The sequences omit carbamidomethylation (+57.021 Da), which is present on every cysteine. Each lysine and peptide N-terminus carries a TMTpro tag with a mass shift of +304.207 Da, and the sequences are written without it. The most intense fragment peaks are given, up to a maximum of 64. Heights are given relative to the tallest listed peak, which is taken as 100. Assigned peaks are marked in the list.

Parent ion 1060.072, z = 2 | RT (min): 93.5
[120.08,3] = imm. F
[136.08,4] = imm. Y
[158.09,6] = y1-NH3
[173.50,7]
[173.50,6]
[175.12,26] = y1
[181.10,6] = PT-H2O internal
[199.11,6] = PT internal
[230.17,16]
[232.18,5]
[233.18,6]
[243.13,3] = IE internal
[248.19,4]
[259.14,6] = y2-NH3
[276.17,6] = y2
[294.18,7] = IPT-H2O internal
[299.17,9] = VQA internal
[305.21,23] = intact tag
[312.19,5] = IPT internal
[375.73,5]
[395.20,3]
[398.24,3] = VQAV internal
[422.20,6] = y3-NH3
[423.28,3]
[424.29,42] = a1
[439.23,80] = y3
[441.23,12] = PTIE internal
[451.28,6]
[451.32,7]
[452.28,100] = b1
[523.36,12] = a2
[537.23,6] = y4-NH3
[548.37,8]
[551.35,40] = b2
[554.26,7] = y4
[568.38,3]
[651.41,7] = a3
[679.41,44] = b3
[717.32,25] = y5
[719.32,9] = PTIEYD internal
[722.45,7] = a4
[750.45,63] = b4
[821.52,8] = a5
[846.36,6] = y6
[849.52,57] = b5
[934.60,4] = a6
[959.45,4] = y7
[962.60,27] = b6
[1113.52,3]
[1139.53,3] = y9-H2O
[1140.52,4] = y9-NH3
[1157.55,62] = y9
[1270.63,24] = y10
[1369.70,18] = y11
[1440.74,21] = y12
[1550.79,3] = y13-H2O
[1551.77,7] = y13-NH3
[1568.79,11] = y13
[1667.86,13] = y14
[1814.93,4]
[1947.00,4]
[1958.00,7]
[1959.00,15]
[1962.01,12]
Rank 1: FVQAVIPTIEYDYTR
ID confidence: 0.99
Competing matches: nothing close
Modified residues: only the fixed ones; Calculated mass: 2118.1322 Da; Matched intensity: 87%; Cleavages seen: 13 of 14; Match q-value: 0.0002; Protein: Ubiquitin-like-conjugating enzyme ATG3 (Atg3, Q6AZ50); Location: 296-310; Organism: Rattus norvegicus; Observed mass: 2118.129 Da

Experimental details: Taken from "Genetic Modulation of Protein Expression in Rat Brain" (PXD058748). Sample origin: Rattus norvegicus. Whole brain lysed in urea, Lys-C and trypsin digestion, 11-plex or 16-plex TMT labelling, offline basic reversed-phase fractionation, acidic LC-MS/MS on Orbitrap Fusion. The sample: material: whole brain. Protease used: trypsin. The fragmentation method was HCD, and the measurements were made on Orbitrap Fusion.